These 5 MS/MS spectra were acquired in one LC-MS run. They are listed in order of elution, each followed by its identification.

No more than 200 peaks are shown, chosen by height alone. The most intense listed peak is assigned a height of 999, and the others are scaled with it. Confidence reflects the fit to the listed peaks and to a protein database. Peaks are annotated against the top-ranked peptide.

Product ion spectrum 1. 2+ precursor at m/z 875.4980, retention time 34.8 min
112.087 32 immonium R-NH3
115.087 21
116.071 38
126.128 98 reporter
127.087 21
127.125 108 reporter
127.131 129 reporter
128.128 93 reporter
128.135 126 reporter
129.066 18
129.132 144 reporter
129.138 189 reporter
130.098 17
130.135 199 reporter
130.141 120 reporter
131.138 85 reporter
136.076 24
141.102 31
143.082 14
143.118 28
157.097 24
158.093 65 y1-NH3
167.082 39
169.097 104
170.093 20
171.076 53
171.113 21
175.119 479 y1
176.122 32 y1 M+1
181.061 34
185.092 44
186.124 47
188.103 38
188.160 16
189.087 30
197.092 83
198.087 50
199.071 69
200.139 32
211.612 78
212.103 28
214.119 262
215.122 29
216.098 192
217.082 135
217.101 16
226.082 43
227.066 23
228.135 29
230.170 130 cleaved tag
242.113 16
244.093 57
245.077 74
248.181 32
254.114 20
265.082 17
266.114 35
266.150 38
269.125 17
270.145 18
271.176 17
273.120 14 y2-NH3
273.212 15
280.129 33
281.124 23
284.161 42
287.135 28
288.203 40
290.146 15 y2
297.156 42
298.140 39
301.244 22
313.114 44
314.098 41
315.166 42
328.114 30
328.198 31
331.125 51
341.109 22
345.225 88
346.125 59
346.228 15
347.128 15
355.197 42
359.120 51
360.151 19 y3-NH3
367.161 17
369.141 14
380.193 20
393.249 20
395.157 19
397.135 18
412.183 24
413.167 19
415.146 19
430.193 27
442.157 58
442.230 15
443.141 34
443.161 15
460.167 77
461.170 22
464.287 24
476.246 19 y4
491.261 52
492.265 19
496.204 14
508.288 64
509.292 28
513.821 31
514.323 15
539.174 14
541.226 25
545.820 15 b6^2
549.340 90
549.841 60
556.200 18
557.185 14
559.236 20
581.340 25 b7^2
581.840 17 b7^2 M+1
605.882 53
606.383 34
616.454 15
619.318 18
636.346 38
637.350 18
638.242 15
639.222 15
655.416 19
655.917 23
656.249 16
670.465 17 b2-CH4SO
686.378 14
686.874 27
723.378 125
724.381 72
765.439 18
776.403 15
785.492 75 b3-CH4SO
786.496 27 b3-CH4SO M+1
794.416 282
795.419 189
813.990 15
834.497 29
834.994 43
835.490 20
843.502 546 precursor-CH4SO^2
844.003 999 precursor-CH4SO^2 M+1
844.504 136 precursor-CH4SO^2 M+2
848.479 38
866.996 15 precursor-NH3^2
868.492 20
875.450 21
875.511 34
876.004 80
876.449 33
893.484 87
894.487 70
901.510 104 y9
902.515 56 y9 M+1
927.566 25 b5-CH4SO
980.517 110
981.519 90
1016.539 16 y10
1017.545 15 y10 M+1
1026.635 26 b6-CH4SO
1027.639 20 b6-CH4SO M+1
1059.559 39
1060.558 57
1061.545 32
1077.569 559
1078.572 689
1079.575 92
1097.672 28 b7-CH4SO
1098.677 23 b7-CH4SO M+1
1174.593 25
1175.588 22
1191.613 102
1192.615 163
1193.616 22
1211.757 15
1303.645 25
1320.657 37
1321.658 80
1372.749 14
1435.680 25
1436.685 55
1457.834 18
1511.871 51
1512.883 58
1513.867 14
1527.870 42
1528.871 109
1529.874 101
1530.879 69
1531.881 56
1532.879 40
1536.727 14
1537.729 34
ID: [TMT6plex]-M[Oxidation]K[TMT6plex]DAAVAIVSDR
Match probability: 0.90
Other contenders: nothing close
Molecular formula: C69[13C]8H134N18[15N]2O23S
Calculated monoisotopic mass: 1748.9861 Da
Error: -2.6 ppm
Explained intensity: 34%
Bonds covered: 7 of 11

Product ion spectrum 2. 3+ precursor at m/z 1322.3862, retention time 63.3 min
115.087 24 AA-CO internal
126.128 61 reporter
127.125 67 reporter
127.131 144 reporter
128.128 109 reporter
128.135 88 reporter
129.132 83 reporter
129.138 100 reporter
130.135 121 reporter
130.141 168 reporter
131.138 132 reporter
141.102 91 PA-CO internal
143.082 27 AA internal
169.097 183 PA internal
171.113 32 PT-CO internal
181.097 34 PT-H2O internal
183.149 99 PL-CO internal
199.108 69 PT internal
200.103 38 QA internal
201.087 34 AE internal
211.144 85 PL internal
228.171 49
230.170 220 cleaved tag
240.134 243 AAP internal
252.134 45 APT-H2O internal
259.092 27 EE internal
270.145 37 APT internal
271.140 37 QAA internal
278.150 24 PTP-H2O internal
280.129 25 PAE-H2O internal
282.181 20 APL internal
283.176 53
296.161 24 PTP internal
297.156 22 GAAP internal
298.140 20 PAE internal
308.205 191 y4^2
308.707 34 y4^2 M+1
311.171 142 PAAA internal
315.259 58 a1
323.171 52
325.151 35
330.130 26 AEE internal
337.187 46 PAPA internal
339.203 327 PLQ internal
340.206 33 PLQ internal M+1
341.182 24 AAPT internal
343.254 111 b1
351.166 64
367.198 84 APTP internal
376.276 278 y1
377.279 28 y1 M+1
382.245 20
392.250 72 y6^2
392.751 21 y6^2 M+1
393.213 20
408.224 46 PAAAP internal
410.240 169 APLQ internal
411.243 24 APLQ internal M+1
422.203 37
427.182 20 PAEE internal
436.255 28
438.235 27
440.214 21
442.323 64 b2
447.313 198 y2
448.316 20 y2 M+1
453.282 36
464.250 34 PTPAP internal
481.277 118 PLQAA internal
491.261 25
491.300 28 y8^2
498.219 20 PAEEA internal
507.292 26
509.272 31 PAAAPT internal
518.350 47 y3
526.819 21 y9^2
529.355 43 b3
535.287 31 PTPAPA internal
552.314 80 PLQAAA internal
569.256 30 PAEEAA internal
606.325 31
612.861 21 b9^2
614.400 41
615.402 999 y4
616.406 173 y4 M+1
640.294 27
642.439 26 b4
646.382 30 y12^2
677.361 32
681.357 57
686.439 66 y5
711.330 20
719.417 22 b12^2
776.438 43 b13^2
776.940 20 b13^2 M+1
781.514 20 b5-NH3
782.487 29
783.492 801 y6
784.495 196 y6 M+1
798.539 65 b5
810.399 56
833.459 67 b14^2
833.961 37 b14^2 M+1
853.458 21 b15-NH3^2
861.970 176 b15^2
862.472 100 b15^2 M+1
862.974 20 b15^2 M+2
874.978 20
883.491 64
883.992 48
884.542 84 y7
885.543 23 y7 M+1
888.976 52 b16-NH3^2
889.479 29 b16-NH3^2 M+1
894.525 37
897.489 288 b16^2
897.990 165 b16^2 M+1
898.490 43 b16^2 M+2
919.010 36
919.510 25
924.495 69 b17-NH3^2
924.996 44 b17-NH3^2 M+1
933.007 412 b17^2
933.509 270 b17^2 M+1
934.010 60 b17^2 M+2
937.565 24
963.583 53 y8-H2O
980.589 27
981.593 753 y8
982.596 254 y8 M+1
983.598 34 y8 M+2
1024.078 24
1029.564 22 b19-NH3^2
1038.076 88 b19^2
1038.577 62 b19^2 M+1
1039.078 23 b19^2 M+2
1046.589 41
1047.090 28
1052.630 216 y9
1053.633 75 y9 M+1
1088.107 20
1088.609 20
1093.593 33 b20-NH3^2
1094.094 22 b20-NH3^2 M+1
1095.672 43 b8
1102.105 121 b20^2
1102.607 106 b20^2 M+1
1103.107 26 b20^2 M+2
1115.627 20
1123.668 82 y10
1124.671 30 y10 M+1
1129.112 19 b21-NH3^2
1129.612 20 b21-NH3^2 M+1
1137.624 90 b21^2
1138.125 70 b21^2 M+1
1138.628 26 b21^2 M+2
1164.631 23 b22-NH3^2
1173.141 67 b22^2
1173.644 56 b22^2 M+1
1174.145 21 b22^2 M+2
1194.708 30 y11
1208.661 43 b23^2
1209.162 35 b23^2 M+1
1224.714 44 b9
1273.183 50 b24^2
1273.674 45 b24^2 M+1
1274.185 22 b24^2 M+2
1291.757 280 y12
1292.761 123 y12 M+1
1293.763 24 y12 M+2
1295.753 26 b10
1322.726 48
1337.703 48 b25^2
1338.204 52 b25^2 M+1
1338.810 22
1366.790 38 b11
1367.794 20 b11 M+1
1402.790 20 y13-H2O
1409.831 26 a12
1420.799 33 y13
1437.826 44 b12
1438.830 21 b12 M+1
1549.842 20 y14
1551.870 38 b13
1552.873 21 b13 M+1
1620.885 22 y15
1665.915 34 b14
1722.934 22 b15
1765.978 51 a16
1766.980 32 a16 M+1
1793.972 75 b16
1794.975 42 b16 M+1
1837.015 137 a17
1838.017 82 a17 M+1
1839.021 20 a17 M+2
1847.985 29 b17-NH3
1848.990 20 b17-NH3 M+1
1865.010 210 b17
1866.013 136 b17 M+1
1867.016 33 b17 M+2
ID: [TMT6plex]-IVSIRPAEEAAANNGAAPLQAAAEEPAAAPTPAPAAK[TMT6plex]
Match probability: 0.99
Other contenders: nothing close
Molecular formula: C168[13C]8H288N46[15N]2O55
Calculated monoisotopic mass: 3964.1424 Da
Error: -1.4 ppm
Explained intensity: 92%
Bonds covered: 33 of 36

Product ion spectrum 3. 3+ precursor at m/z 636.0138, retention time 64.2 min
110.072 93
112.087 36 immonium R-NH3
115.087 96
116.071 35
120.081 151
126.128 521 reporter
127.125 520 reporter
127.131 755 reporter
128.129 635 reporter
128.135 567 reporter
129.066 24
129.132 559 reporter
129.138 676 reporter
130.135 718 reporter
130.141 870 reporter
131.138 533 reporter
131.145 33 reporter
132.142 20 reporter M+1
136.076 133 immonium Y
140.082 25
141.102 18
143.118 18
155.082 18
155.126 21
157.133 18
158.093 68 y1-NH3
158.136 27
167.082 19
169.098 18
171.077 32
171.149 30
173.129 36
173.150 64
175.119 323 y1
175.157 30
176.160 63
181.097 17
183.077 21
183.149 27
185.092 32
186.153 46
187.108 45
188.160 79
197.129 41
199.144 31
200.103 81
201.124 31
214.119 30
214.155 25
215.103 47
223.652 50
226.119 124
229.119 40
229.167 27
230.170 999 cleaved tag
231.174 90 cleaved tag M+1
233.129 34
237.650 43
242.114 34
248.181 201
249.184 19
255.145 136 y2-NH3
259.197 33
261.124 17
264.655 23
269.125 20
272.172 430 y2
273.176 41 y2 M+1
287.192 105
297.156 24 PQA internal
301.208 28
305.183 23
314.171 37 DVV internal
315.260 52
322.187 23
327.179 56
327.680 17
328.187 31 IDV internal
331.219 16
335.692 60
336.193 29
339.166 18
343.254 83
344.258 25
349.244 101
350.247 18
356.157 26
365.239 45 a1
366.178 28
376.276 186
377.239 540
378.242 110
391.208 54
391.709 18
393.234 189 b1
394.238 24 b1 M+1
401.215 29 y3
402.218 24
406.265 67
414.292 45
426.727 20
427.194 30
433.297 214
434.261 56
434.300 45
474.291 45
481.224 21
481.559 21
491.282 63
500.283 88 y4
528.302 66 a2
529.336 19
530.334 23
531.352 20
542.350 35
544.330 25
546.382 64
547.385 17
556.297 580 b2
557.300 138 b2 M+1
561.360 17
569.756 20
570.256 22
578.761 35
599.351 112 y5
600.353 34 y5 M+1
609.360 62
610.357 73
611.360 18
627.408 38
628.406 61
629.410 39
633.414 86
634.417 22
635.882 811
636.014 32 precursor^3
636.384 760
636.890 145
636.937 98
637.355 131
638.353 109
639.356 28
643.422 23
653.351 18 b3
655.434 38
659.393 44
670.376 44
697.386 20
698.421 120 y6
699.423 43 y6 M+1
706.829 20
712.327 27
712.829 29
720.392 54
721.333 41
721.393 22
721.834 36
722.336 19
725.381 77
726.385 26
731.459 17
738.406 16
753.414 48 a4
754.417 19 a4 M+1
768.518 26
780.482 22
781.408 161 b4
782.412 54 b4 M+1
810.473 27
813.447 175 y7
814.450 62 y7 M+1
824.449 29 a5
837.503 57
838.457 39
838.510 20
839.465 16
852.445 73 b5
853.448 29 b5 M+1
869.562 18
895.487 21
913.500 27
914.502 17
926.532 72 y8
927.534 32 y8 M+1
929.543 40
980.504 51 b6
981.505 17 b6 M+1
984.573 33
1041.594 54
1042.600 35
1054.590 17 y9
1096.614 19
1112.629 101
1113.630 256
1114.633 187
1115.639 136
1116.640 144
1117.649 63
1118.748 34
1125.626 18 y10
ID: [TMT6plex]-YYPQAQIDVVVEPR
Match probability: 0.99
Other contenders: nothing close
Molecular formula: C85[13C]4H137N20[15N]O25
Calculated monoisotopic mass: 1905.0199 Da
Error: -0.2 ppm
Explained intensity: 55%
Bonds covered: 13 of 13
Probably co-isolated: [TMT6plex]-GFGFSLGK[TMT6plex], 2+, precursor 635.88. Ions: 376.276 [y1]; 433.297 [y2]; 434.261 [b2]; 491.282 [b3]; 546.382 [y3]; 633.414 [y4]; 638.353 [b4]; 725.381 [b5]; 780.482 [y5]; 837.503 [y6]; 895.487 [b7]; 984.573 [y7]

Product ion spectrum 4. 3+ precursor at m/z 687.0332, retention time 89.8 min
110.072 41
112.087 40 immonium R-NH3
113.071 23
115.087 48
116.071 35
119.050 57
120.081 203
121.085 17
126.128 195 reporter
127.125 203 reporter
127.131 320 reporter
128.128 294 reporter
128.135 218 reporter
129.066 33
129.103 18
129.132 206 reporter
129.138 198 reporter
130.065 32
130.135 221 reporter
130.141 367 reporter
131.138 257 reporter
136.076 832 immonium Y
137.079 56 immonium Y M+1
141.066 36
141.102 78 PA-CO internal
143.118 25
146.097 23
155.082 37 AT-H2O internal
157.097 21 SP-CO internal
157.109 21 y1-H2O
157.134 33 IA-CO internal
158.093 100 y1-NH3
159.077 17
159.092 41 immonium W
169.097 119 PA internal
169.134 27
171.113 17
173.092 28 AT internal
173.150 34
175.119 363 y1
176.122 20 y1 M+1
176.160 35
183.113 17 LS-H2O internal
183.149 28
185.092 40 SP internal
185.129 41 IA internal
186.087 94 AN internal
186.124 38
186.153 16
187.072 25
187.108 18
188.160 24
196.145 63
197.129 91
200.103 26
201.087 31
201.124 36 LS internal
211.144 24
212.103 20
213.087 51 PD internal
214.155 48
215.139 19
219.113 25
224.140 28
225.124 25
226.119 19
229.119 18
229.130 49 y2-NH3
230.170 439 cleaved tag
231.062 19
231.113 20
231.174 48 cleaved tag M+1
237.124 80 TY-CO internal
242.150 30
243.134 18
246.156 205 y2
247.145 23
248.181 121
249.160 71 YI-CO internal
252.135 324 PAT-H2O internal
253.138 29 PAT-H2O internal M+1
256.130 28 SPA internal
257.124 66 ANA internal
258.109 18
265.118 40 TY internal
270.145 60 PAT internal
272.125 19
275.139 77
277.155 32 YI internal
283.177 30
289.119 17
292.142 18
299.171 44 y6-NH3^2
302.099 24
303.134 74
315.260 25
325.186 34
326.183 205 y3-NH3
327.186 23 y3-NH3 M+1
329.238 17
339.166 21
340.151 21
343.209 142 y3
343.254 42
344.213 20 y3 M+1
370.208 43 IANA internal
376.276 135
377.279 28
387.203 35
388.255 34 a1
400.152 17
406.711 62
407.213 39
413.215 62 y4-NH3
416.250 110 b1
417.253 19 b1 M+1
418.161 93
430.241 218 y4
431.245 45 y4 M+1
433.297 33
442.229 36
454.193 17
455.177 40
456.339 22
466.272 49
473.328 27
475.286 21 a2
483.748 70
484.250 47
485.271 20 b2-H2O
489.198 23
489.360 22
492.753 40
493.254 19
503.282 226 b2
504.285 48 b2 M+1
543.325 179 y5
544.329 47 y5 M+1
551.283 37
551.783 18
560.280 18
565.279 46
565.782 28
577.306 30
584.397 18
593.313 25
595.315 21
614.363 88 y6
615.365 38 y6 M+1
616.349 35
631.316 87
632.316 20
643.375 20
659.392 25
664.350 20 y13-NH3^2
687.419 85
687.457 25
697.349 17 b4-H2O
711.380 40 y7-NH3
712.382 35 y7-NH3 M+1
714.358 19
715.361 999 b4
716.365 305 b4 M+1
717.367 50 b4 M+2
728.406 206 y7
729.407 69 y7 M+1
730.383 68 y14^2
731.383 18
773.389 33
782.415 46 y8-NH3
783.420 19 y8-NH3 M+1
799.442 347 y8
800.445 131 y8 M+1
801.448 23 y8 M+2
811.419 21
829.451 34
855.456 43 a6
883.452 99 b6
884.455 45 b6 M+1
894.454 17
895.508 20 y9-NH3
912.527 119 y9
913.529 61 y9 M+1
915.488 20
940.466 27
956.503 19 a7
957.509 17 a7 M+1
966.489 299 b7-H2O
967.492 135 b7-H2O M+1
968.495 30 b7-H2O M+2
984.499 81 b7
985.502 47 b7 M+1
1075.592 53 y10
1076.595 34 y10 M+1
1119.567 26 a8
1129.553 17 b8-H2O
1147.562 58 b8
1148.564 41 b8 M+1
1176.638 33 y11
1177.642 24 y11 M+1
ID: [TMT6plex]-WSPDPATYIANALSPAR
Match probability: 0.99
Other contenders: nothing close
Molecular formula: C91[13C]4H144N23[15N]O27
Calculated monoisotopic mass: 2058.0737 Da
Error: +2.0 ppm
Explained intensity: 76%
Bonds covered: 15 of 16

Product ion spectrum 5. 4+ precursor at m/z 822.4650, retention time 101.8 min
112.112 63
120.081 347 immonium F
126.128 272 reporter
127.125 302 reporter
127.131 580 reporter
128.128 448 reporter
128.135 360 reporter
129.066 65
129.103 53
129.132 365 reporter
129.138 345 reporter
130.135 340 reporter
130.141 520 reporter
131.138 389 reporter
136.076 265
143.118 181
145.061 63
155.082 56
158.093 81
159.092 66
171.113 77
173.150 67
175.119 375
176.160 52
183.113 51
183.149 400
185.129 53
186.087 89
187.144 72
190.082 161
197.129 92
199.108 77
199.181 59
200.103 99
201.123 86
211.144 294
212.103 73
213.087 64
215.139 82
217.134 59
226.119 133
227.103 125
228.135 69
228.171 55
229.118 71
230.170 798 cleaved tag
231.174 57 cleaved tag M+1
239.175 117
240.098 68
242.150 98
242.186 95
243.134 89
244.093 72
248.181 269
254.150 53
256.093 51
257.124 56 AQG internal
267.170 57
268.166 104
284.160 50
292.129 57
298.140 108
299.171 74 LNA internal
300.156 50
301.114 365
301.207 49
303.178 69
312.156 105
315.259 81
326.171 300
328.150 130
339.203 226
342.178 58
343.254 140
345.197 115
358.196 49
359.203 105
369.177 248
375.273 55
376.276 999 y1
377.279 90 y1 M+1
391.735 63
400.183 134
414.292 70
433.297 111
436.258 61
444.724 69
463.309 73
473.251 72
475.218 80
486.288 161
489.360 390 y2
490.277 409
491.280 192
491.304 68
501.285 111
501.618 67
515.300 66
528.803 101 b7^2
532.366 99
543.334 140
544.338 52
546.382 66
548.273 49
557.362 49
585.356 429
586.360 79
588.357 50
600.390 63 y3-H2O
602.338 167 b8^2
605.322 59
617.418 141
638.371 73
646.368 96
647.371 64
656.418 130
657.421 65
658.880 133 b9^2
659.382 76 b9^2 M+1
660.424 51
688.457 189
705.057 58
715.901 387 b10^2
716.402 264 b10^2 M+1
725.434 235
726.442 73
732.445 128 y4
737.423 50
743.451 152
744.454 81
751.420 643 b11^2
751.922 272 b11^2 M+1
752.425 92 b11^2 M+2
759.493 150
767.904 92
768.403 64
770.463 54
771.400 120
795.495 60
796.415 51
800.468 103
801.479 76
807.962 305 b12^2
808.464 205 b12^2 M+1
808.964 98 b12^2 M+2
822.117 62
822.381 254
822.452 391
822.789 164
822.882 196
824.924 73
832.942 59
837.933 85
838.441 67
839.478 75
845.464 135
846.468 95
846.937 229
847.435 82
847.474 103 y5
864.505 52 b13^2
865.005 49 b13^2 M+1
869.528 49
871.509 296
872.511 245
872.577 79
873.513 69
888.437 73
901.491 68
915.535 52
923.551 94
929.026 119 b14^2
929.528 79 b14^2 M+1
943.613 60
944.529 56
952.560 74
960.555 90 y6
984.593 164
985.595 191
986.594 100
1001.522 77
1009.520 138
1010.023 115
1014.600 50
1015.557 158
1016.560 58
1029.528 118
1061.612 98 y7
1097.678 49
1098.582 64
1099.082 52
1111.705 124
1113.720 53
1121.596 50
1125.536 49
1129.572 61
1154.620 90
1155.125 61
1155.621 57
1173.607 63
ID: [TMT6plex]-ERVNSLQFLNALLEAQGITLDNELK[TMT6plex]
Match probability: 0.99
Other contenders: nothing close
Molecular formula: C140[13C]8H246N36[15N]2O45
Calculated monoisotopic mass: 3285.8338 Da
Error: -0.9 ppm
Explained intensity: 37%
Bonds covered: 14 of 24
Probably co-isolated: [TMT6plex]-APDFNNLQILPQLLQGVK[TMT6plex], 3+, precursor 822.82. Ions: 532.366 [y3]; 660.424 [y4]; 888.437 [b6]; 1001.522 [b7]; 1111.705 [y8]

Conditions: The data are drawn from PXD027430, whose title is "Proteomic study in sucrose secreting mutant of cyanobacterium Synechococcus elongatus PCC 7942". The sample analysed here came from Synechococcus elongatus PCC 7942 = FACHB-805. Proteomic analysis of a Synechococcus elongatus PCC 7942 strain engineered for inducible sucrose secretion, to see how sucrose export changes the proteome. Samples were TMT-labelled and pooled, so the single run holds several conditions mixed together. Sample conditions: strain: PCC 7942. Enzyme: trypsin. Instrument: Q Exactive HF.